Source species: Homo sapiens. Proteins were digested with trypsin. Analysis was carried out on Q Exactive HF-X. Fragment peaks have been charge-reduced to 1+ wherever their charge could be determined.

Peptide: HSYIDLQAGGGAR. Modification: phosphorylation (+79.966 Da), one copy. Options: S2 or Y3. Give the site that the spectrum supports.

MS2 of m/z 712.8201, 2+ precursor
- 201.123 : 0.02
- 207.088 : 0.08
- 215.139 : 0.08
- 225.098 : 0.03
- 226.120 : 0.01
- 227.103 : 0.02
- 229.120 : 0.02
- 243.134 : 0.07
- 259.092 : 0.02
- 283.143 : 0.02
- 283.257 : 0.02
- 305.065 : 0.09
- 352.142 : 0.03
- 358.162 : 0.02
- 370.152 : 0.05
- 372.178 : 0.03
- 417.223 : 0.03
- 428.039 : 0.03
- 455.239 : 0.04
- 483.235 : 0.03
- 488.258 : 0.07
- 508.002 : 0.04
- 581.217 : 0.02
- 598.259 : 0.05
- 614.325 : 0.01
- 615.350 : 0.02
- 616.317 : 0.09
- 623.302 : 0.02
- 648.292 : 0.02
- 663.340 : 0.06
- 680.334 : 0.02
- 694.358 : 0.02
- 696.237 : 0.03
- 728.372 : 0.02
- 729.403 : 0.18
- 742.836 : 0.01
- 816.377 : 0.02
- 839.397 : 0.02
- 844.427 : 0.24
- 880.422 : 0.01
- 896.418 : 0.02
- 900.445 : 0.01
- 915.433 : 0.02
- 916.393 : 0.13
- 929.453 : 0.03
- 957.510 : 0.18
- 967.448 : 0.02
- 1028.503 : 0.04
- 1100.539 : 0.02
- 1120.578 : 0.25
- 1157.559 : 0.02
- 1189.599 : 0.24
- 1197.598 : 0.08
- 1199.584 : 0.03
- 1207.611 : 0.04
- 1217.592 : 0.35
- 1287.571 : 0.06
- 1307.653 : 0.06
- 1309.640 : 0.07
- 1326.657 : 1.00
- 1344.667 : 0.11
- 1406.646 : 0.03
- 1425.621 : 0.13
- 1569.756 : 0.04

S2, not Y3, is consistent with b(2) at 305.065 and y(11) at 1120.578. site: S2 | peptide: HS(+79.97)YIDLQAGGGAR.

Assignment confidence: confident
Marked peaks: y(5) 417.223; y(6) 488.258; y(7) 616.317; y(8) 729.403; y(9) 844.427; y(10) 957.510; y(11) 1120.578; y(12) 1287.571; b(2) 305.065; b(4) 581.217; b(5) 696.237; y(12)-H3PO4 1189.599; b(2)-H3PO4 207.088; b(3)-H3PO4 370.152; b(4)-H3PO4 483.235; b(5)-H3PO4 598.259; b(7)-H3PO4 839.397